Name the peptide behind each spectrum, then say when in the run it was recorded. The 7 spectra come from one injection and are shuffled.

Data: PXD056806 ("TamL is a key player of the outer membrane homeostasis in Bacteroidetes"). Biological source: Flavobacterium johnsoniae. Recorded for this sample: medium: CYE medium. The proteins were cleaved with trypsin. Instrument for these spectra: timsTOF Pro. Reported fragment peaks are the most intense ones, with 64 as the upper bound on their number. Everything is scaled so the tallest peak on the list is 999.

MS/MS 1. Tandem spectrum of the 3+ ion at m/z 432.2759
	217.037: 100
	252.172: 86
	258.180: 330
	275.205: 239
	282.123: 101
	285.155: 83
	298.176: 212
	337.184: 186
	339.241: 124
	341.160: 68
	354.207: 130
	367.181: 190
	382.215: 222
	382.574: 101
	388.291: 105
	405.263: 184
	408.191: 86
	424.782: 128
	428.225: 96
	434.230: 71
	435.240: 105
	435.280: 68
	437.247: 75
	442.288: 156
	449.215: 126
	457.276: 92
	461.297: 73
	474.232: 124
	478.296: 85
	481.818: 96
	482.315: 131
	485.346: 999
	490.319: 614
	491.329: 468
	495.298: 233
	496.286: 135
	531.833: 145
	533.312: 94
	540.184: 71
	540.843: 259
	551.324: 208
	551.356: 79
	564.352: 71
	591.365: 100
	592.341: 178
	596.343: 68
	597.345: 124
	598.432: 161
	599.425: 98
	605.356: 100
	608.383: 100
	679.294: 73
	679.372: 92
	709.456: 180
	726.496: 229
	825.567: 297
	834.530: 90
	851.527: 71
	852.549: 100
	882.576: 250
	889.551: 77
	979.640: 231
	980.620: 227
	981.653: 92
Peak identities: 275.205 y2 +KK; 388.291 y3 +I; 485.346 y4 +P; 598.432 y5 +L; 726.496 y6 +Q; 825.567 y7 +V; 882.576 y8 +G; 979.640 y9 +P; 490.319 y9²⁺; 540.843 y10²⁺ +T; 591.365 y11²⁺ +T; 258.180 y2-NH3; 709.456 y6-NH3; 531.833 y10-H2O²⁺; 298.176 b3-H2O; 551.324 b6-H2O; 679.372 b7-H2O; 285.155 internal GVQ; 339.241 internal PIK
Sequences that fit:
  ITTPGVQLPIKK (99%)
tR = 51.2 min

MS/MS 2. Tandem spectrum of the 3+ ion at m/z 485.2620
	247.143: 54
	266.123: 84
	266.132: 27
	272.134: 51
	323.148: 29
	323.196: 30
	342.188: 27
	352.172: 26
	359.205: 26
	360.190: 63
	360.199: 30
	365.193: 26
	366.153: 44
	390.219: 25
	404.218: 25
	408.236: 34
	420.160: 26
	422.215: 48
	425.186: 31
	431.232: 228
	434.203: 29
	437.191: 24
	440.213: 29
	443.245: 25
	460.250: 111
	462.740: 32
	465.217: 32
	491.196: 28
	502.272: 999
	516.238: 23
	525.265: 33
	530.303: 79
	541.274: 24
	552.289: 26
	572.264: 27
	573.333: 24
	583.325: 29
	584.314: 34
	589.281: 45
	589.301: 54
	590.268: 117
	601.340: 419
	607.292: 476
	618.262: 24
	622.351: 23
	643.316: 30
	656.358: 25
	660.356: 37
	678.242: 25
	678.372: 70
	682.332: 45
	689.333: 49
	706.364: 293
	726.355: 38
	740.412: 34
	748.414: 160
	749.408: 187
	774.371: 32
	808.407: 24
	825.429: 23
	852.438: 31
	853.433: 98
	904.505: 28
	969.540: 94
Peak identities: 360.199 y3 +ANR; 431.232 y4 +A; 502.272 y5 +A; 601.340 y6 +V; 748.414 y7 +F; 904.505 y9 +GV; 266.123 b3 +GHA; 365.193 b4 +V; 607.292 b7 +ANG; 706.364 b8 +V; 853.433 b9 +F; 272.134 y2-NH3; 342.188 y3-H2O; 584.314 y6-NH3; 589.281 b7-H2O; 590.268 b7-NH3; 689.333 b8-NH3; 678.372 a8; 247.143 internal VF
Sequences that fit:
  GHAVANGVFVAAANR (99%)
tR = 34.0 min

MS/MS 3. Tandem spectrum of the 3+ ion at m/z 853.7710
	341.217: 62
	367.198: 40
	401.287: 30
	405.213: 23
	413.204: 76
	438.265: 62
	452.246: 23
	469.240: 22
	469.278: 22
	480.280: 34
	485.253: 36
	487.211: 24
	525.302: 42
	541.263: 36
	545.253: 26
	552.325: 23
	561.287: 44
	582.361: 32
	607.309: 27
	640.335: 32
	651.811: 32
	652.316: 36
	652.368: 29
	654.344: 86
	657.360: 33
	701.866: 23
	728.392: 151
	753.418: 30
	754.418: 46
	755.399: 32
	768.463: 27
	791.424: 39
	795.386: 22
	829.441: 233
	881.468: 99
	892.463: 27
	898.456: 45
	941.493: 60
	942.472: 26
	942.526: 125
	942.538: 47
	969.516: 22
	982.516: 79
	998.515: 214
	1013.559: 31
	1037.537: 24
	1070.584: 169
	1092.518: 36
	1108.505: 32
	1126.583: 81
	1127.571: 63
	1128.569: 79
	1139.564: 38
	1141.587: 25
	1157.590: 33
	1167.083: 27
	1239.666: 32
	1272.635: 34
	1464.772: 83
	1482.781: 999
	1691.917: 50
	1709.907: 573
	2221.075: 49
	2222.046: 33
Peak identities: 367.198 y3 +YGK; 480.280 y4 +L; 652.368 y6 +TA; 753.418 y7 +T; 941.493 y9 +ST; 998.515 y10 +G; 1126.583 y11 +Q; 1239.666 y12 +L; 701.866 y13²⁺ +Y; 341.217 b3 +NIL; 898.456 b9; 969.516 b10 +A; 1157.590 b12 +TS; 1139.564 b12-H2O
Sequences that fit:
  NILLGNDSAATSYLQGSTTTALYGK (99%)
tR = 74.0 min

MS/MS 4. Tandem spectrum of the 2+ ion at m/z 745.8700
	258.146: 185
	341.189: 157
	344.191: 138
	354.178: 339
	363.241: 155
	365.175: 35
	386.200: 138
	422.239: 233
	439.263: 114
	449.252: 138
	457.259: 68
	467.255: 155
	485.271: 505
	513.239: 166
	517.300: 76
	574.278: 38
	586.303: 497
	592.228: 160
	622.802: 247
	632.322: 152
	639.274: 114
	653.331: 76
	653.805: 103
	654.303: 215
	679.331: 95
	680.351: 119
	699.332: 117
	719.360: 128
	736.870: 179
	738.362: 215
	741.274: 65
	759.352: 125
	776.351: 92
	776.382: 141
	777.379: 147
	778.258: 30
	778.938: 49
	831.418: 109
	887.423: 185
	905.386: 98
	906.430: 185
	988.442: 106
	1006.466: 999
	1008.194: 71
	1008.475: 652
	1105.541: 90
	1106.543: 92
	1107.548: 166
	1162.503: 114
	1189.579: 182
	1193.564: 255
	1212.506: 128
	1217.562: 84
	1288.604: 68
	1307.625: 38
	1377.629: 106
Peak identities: 517.300 y4; 632.322 y5 +D; 719.360 y6 +S; 776.382 y7 +G; 1006.466 y9 +TE; 1105.541 y10 +V; 653.805 y12²⁺ +NS; 1377.629 y13 +A; 386.200 b4; 485.271 b5 +V; 258.146 y2-NH3; 759.352 y7-NH3; 887.423 y8-H2O; 988.442 y9-H2O; 1288.604 y12-H2O; 467.255 b5-H2O; 736.870 precursor-H2O²⁺; 1106.543 y10+i
Sequences that fit:
  IANSVTEGSDEIQK (99%)
tR = 24.0 min

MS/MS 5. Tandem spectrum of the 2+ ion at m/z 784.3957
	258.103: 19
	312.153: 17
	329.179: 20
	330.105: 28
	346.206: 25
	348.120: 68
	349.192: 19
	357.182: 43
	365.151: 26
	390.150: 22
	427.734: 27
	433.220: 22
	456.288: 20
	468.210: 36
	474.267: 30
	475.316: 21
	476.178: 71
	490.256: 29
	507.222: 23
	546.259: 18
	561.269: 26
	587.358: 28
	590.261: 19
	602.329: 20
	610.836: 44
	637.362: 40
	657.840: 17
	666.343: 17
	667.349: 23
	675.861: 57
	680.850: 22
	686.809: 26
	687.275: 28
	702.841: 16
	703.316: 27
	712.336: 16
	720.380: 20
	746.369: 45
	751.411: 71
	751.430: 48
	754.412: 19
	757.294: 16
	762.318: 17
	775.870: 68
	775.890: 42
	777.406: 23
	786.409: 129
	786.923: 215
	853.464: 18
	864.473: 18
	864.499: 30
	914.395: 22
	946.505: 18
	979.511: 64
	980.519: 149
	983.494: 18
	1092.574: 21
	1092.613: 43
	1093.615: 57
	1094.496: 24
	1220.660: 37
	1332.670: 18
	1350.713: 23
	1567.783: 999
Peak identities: 346.206 y3 +QAK; 637.362 y5 +YK; 751.411 y6 +N; 864.499 y7 +L; 979.511 y8 +D; 490.256 y8²⁺; 1092.613 y9 +L; 1220.660 y10 +Q; 610.836 y10²⁺; 348.120 b3 +SME; 476.178 b4 +Q; 1094.496 b9; 329.179 y3-NH3; 456.288 y4-H2O; 602.329 y10-NH3²⁺; 1332.670 y11-NH3; 666.343 y11-H2O²⁺; 687.275 b6-NH3; 914.395 b8-NH3; 775.870 precursor-NH3²⁺; 1093.615 y9+i
Sequences that fit:
  SMEQLDLNYKQAK (99%)
tR = 39.7 min

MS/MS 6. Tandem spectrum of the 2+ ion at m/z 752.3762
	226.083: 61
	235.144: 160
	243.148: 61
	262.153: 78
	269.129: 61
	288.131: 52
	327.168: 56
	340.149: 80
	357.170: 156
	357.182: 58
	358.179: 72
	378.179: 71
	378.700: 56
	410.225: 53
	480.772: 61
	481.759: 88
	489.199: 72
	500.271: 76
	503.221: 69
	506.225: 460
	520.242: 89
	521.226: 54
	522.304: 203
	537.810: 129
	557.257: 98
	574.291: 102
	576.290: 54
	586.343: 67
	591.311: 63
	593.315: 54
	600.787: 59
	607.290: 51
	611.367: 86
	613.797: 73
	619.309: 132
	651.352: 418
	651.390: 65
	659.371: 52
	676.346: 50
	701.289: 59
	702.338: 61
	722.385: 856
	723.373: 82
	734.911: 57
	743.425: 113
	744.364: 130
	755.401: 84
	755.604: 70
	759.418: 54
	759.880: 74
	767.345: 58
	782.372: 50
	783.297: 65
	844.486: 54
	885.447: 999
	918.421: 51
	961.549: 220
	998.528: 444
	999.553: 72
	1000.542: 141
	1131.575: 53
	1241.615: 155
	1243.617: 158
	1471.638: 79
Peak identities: 262.153 y2 +SR; 522.304 y4 +IF; 651.352 y5 +E; 722.385 y6 +A; 885.447 y7 +Y; 998.528 y8 +L; 1241.615 y10 +NE; 506.225 b4; 619.309 b5 +L; 782.372 b6 +Y; 489.199 b4-NH3; 235.144 a2; 591.311 a5; 520.242 internal NELY
Sequences that fit:
  YVNELYAEIFSR (99%)
tR = 75.8 min

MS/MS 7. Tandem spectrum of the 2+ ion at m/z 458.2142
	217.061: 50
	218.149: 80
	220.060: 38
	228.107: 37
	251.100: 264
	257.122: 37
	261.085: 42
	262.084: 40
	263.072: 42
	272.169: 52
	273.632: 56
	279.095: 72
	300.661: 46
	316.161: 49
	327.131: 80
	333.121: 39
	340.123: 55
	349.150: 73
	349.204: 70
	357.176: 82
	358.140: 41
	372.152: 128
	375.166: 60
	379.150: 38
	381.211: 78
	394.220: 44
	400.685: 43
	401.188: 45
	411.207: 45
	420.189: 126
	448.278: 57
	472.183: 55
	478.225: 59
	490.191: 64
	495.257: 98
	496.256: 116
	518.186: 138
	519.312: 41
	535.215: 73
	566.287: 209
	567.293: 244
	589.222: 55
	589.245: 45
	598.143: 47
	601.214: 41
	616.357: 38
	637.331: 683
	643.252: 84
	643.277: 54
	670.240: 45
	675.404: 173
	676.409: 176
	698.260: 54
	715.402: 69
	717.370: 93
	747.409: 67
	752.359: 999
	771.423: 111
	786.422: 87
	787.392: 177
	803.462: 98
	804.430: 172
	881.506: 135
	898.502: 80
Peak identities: 218.149 y2 +AK; 381.211 y3 +Y; 495.257 y4 +N; 566.287 y5 +A; 637.331 y6 +A; 752.359 y7 +D; 279.095 b2 +YD; 535.215 b5 +AAN; 478.225 y4-NH3; 261.085 b2-H2O; 518.186 b5-NH3; 251.100 a2; 257.122 internal AAN; 349.150 internal ANY; 372.152 internal DAAN; 420.189 internal AANY
Sequences that fit:
  YDAANYAK (99%)
tR = 12.2 min